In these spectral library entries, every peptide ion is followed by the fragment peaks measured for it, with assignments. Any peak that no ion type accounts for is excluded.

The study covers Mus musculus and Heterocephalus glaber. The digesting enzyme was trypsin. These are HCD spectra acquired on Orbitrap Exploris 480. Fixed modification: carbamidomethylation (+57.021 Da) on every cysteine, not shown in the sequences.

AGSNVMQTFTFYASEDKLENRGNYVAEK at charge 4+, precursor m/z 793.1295
120.081(69) = imm. F
129.066(15) = b2
129.103(27) = y1-H2O
136.076(42) = imm. Y
147.113(17) = y1
202.082(44) = int. SN
221.129(35) = int. TF-CO
230.114(17) = int. QT
249.124(24) = int. TF
258.147(16) = y2-H2O
259.104(22) = int. GSN
260.107(40) = int. MQ
276.157(20) = y2
301.151(13) = int. SNV
312.130(25) = b4-H2O
313.116(26) = b4-NH3
330.140(23) = b4
347.193(27) = y3
359.175(12) = int. VMQ
361.155(35) = int. MQT
401.215(28) = a5
412.186(29) = b5-NH3
429.209(57) = b5
446.264(10) = y4
560.247(11) = b6
608.304(11) = y16³⁺
710.882(21) = y12²⁺
711.378(29) = y12²⁺ iso1
711.677(9) = y18³⁺
712.014(13) = y18³⁺ iso1
745.357(20) = y19³⁺
768.396(24) = y13²⁺
789.362(14) = b8
867.915(11) = y15-NH3²⁺
876.437(62) = y15²⁺
903.431(19) = y16-NH3²⁺
911.945(99) = y16²⁺
984.476(11) = y17-H2O²⁺
984.970(19) = y17-NH3²⁺
993.484(100) = y17²⁺
1050.527(12) = y9
1067.024(76) = y18²⁺
1109.030(22) = y19-NH3²⁺
1117.547(92) = y19²⁺
1191.085(39) = y20²⁺
1232.577(14) = y21-H2O²⁺
1241.599(91) = y21²⁺
1292.671(14) = y11
Match confidence: 99%

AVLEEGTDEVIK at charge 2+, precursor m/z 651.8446
143.118(97) = a2
147.113(18) = y1
171.113(84) = b2
213.161(8) = int. VL
215.139(42) = int. LE-CO
243.135(46) = int. LE
259.093(14) = int. EE
260.198(23) = y2
284.197(21) = b3
344.145(9) = int. DEV
359.269(14) = y3
403.146(12) = int. EGTD
470.303(8) = y4-H2O
488.310(14) = y4
603.342(17) = y5
761.406(82) = y7
872.438(27) = y8-H2O
890.446(100) = y8
1001.490(20) = y9-H2O
1019.492(83) = y9
1132.571(69) = y10
Match confidence: 99%

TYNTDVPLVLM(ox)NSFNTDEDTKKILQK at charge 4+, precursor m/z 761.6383
120.081(22) = imm. F
129.102(27) = y1-H2O
136.076(33) = imm. Y
211.145(22) = int. PL
216.098(38) = int. NT
237.124(100) = a2
258.145(14) = y2-NH3
261.127(12) = int. LM(ox)
262.086(12) = int. M(ox)N
262.119(12) = int. FN
265.119(30) = b2
310.213(28) = int. VPL
331.126(25) = int. NTD
388.257(24) = y3
595.240(21) = b5
659.860(14) = y11²⁺
676.287(14) = b6-H2O
677.281(20) = b6-NH3
694.305(28) = b6
790.429(26) = y13²⁺
833.936(27) = y14²⁺
882.444(26) = y15-NH3²⁺
890.957(35) = y15²⁺
904.444(28) = b8
955.974(16) = y16-NH3²⁺
964.473(37) = y16²⁺
1021.029(15) = y17²⁺
1070.550(18) = y18²⁺
1102.635(14) = y9
1175.613(17) = y20²⁺
1217.677(15) = y10
Match confidence: 99%

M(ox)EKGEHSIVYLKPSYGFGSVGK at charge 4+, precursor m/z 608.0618
110.072(19) = imm. H
120.081(29) = imm. F
129.102(100) = y1-H2O
130.087(12) = y1-NH3
136.076(26) = imm. Y
147.114(16) = y1
186.125(7) = y2-H2O
204.135(20) = y2
249.093(8) = a2
364.654(24) = b6²⁺
399.165(31) = b7-H2O²⁺
408.170(40) = b7²⁺
429.246(7) = y5-H2O
447.257(13) = y5
455.708(23) = b8-H2O²⁺
464.714(21) = b8²⁺
499.752(32) = y10²⁺
505.243(8) = b9-H2O²⁺
514.246(24) = b9²⁺
563.798(12) = y11²⁺
594.319(7) = y6
595.788(11) = b10²⁺
603.804(7) = precursor-NH3⁴⁺
651.352(26) = y7
701.872(8) = y13²⁺
751.400(20) = y14²⁺
814.410(20) = y8
901.445(24) = y9
998.495(81) = y10
Match confidence: 99%